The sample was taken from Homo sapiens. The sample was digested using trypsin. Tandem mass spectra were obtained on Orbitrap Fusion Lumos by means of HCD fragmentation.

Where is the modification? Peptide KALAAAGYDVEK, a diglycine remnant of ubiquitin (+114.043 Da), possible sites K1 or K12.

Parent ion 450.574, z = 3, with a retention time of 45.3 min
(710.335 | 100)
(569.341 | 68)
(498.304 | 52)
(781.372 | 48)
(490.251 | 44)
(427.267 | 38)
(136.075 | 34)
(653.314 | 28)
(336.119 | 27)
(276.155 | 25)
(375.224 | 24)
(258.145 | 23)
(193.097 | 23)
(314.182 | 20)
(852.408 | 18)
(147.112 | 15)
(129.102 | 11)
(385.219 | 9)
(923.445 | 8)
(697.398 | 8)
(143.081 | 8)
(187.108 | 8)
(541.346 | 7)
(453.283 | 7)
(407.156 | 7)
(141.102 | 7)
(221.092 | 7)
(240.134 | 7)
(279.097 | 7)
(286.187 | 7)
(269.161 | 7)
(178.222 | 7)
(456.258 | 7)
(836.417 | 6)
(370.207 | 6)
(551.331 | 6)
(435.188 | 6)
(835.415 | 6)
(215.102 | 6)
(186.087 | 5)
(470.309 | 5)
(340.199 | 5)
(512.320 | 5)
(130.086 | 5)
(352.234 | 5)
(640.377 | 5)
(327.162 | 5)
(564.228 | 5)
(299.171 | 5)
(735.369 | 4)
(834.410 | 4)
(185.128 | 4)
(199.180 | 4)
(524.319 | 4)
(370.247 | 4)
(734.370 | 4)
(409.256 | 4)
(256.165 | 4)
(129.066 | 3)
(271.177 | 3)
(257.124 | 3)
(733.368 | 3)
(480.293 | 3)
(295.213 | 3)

Ion evidence (b4 at 498.304, b5 at 569.341 and y6 at 710.335) fits K1, not K12. The modified site is K1, giving K(gg)ALAAAGYDVEK.

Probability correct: 99%
Peak assignments: 147.11 -> y1, 276.16 -> y2, 375.22 -> y3, 490.25 -> y4, 653.31 -> y5, 327.16 -> y5++, 710.34 -> y6, 781.37 -> y7, 852.41 -> y8, 923.45 -> y9, 314.18 -> b2, 427.27 -> b3, 498.30 -> b4, 569.34 -> b5, 640.38 -> b6, 697.40 -> b7, 129.10 -> y1-H2O, 130.09 -> y1-NH3, 258.15 -> y2-H2O, 409.26 -> b3-H2O, 480.29 -> b4-H2O, 551.33 -> b5-H2O, 340.20 -> b7-H2O++, 286.19 -> a2, 470.31 -> a4, 541.35 -> a5, 129.07 -> internal AG, 143.08 -> internal AA, 185.13 -> internal AL, 187.11 -> internal DV-CO, 193.10 -> internal GY-CO, 215.10 -> internal DV, 221.09 -> internal GY, 256.17 -> internal ALA, 279.10 -> internal YD, 336.12 -> internal GYD, 407.16 -> internal AGYD, 435.19 -> internal GYDV, 136.08 -> Y immonium